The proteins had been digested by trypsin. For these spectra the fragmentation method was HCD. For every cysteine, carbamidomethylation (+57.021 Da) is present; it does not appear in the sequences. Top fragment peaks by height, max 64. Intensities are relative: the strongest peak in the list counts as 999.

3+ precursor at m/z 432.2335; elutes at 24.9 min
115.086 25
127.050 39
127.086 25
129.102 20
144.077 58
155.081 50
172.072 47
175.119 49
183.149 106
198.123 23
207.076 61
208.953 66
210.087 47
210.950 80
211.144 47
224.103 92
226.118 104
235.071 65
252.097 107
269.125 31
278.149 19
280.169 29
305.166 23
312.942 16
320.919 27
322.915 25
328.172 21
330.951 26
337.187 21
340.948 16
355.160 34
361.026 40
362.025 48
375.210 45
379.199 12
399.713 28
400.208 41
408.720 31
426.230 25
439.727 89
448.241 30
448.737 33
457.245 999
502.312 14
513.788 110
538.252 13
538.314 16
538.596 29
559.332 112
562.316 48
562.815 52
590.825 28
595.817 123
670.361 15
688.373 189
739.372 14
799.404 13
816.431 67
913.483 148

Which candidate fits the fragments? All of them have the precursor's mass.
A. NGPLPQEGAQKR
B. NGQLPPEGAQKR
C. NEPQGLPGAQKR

A

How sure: almost certain, 99%
Annotated peaks: GP-CO internal (127.086), a2 (144.077), GP internal (155.081), b2 (172.072), y1 (175.119), PL-CO internal (183.149), PQ-CO internal (198.123), PL internal (211.144), PQ internal (226.118), b3-NH3 (252.097), b3 (269.125), y5^2+ (280.169), PQE internal (355.160), y10^3+ (375.210), y7-H2O^2+ (399.713), y7-NH3^2+ (400.208), y7^2+ (408.720), p-H2O^3+ (426.230), y8-H2O^2+ (448.241), y8-NH3^2+ (448.737), y8^2+ (457.245), y4 (502.312), y9^2+ (513.788), y5 (559.332), y10^2+ (562.316), y10^2+ 13C (562.815), y11^2+ (590.825), y6-H2O (670.361), y6 (688.373), y7-NH3 (799.404), y7 (816.431), y8 (913.483)